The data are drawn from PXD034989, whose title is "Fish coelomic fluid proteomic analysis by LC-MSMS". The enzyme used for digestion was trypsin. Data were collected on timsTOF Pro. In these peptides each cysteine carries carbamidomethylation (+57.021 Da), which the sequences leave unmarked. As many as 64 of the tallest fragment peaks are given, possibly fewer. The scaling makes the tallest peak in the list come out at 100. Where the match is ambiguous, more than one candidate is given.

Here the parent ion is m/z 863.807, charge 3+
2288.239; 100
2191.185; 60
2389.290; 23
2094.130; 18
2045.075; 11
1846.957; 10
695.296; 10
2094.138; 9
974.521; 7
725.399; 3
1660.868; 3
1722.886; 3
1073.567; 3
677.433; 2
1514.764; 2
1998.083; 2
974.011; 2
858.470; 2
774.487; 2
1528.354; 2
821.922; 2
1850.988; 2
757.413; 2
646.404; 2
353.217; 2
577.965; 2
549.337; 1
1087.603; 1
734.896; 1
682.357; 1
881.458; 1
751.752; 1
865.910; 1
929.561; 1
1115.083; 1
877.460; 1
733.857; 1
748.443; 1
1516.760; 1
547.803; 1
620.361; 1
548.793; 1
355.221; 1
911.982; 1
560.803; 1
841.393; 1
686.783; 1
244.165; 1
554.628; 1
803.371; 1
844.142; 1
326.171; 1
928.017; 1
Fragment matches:
y2 244.165
internal PAAL 353.217
internal PPAALV 549.337
y6 757.413
y14++ 821.922
y16++ 928.017
b21-H2O++ 1115.083
y13 1514.764
y19 2094.138
y20 2191.185
y21 2288.239
y22 2389.290
Top hit: TVTPPPAALVKPGTTHTYEWVVPK
Confidence: fairly confident, 90%
Other candidates: n/a
Molecular formula: C122H189N29O33 | Theoretical neutral mass: 2588.4003 Da | Backbone bonds with an ion: 9 of 23 | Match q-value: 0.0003 | Order not shown by the fragments: T1-V2, P6-A8, L9-V10, P12-Y18, E19-V22, P23-K24